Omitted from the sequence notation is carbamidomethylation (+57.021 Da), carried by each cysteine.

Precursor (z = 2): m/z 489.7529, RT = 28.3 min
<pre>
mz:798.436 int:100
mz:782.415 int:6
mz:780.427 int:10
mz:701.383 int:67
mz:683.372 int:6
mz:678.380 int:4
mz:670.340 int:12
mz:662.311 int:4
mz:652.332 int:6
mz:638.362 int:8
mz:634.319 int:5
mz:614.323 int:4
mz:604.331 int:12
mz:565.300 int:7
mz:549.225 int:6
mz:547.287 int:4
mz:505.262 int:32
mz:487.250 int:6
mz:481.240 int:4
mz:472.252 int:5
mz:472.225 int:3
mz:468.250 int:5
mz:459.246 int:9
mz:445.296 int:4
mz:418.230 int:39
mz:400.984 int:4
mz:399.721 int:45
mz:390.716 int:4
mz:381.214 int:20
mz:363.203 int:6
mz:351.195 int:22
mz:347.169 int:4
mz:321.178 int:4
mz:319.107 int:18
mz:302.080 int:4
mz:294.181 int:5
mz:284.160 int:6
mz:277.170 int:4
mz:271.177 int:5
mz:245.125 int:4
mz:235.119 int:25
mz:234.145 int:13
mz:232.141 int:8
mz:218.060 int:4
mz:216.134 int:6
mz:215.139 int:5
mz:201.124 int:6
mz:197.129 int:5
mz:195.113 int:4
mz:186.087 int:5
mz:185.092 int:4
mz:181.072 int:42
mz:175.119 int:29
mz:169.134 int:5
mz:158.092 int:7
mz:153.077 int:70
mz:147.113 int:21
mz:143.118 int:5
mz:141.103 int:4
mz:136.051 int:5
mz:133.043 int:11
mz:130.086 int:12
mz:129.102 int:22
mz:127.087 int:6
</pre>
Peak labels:
* 147.11 = y1+ +K
* 234.15 = y2+ +S
* 321.18 = y3+ +S
* 418.23 = y4+ +P
* 505.26 = y5+ +S
* 604.33 = y6+ +V
* 701.38 = y7+ +P
* 351.20 = y7++
* 798.44 = y8+ +P
* 399.72 = y8++
* 181.07 = b1+ +(carb)-H
* 129.10 = y1-H2O+
* 130.09 = y1-NH3+
* 216.13 = y2-H2O+
* 487.25 = y5-H2O+
* 683.37 = y7-H2O+
* 780.43 = y8-H2O+
* 390.72 = y8-H2O++
* 153.08 = a1+
* 481.24 = parent-NH3++
* 169.13 = PV-CO internal
* 185.09 = SP internal
* 195.11 = PP internal
* 197.13 = PV internal
* 284.16 = PVS internal
* 294.18 = PPV internal
* 381.21 = PPVS internal
* 565.30 = PPVSPS internal
Possible identities: {"(carb)-HPPVSPSSK": "secure"}
Formula: C42H67N13O14; Monoisotopic mass: 977.4930 Da; Intensity explained: 70%; Protein: Ankyrin-2 (ANK2, Q01484); Species: Homo sapiens; Residues whose order the peaks leave open: none

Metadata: The sample was obtained from Homo sapiens. Sample details: clinical group: histologically normal; time: fetal; material: brain; extract: basic reversed-phase peptide fractionation; method: basic reversed-phase fractionation, LTQ Orbitrap Elite; fraction: 08. Digest: trypsin. For these spectra the fragmentation method was HCD.